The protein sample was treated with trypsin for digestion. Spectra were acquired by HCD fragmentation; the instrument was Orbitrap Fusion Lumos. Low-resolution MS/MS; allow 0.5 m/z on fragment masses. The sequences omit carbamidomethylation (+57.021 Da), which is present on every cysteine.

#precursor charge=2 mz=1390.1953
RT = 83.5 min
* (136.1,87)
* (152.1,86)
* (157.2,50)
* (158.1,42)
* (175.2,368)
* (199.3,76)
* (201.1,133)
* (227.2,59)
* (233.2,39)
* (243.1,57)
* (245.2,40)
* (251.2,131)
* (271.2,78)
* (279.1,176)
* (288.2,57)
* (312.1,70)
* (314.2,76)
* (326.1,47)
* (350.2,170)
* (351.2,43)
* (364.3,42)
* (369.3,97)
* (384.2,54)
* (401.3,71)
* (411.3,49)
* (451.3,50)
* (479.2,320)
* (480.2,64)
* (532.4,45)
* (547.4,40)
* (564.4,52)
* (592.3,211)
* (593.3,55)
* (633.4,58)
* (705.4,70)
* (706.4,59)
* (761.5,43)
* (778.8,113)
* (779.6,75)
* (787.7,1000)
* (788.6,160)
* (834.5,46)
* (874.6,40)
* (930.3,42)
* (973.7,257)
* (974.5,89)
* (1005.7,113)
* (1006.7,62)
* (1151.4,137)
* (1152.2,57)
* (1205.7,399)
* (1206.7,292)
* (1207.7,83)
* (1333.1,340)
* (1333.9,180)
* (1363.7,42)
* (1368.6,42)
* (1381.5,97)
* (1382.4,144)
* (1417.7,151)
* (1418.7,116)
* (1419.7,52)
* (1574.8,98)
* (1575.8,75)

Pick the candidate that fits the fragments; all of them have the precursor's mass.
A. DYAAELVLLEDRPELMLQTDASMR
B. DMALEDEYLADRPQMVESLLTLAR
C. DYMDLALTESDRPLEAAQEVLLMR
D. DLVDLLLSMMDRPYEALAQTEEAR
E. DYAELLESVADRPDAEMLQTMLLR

E, that is, DYAELLESVADRPDAEMLQTMLLR.

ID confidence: 90%
Marked peaks: 136.1: Y immonium | 157.2: y1-H2O+ | 175.2: y1+ | 251.2: a2+ | 271.2: y2-NH3+ | 279.1: b2+ | 288.2: y2+ | 350.2: b3+ | 351.2: b3+ 13C | 384.2: y3-NH3+ | 401.3: y3+ | 451.3: a4+ | 479.2: b4+ | 480.2: b4+ 13C | 532.4: y4+ | 564.4: a5+ | 592.3: b5+ | 593.3: b5+ 13C | 633.4: y5+ | 705.4: b6+ | 761.5: y6+ | 787.7: y13++ | 834.5: b7+ | 874.6: y7+ | 930.3: y16++ | 973.7: y17++ | 1005.7: y8+ | 1006.7: y8+ 13C | 1151.4: y20++ | 1205.7: y10+ | 1333.1: y23++ | 1381.5: p-H2O++ | 1417.7: y12+ | 1418.7: y12+ 13C | 1574.8: b14+ | 1575.8: b14+ 13C